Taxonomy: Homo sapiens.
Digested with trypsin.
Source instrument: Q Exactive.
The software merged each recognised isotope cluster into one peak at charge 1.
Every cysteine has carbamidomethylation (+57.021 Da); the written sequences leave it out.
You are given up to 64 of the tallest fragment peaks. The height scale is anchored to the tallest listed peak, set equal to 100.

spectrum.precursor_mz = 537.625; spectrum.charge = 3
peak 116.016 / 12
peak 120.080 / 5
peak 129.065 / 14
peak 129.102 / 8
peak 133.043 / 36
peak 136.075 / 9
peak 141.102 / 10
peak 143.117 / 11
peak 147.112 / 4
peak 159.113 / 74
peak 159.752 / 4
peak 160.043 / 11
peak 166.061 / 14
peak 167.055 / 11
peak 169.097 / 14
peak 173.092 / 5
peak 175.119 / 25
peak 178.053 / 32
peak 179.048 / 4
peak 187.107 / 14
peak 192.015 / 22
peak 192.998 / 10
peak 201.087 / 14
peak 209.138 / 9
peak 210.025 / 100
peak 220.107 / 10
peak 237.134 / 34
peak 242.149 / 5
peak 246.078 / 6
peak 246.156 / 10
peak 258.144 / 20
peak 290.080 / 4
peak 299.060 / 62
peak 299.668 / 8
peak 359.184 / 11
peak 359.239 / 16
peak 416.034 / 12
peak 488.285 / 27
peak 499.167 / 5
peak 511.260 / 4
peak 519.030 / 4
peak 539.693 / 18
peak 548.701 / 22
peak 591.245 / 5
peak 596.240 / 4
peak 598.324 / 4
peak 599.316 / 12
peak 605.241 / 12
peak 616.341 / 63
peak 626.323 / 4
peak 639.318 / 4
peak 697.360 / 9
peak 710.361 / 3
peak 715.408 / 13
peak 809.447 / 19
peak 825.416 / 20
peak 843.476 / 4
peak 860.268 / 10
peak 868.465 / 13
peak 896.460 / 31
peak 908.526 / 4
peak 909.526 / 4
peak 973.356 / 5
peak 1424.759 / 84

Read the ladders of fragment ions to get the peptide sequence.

Precursor m/z 537.625, charge 3+, neutral mass 1609.853 Da.

y series from the C-terminal end, starting value H2O + H+ (19.018):
y1 175.119: +156.101 = R
y2 246.156: +71.037 = A
y3 359.239: +113.083 = L/I
y4 488.285: +129.046 = E
y5 616.341: +128.056 = Q
y6 715.408: +99.067 = V
y 843.476: +128.068 = a mass that would fit Q, or A + G
y 1424.759: +581.283 = residues left unassigned
Delta (MH+ - last y): 186.10 = a mass that would fit S + V

We read the b series from the N-terminus, starting from a proton (1.007):
b2 187.107: +186.100 = a mass that would fit S + V
b 626.323: +439.216 = residues left unassigned
b 697.360: +71.037 = A
b 825.416: +128.056 = a mass that would fit Q, or A + G
b 896.460: +71.044 = A

From b 697.360, y 843.476 and the neutral mass: 71.03 = A
From b 825.416, y 843.476 and the neutral mass: 57.02 = G

These steps get as far as (186.100 Da)(439.216 Da)AAGAVQELAR, leaving the gaps open. L is written for L/I.

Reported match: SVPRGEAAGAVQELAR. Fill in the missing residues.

- SV: calculated 186.100, observed 186.100
- PRGE: calculated 439.218, observed 439.216
Whole peptide: calculated 1609.854 Da, measured 1609.853.

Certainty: 0.99
Ion assignments: 129.07: internal AG, 159.11: a2, 169.10: b2-H2O, 173.09: internal EA-CO, 175.12: y1, 187.11: b2, 201.09: internal EA, 246.16: y2, 299.67: y5-H2O 2+, 359.24: y3, 488.29: y4, 511.26: internal PRGEA, 598.32: y5-H2O, 599.32: y5-NH3, 616.34: y5, 626.32: b6, 697.36: b7, 710.36: b15-NH3 2+, 715.41: y6, 825.42: b9, 843.48: y8, 868.47: a10, 896.46: b10, 1424.76: y14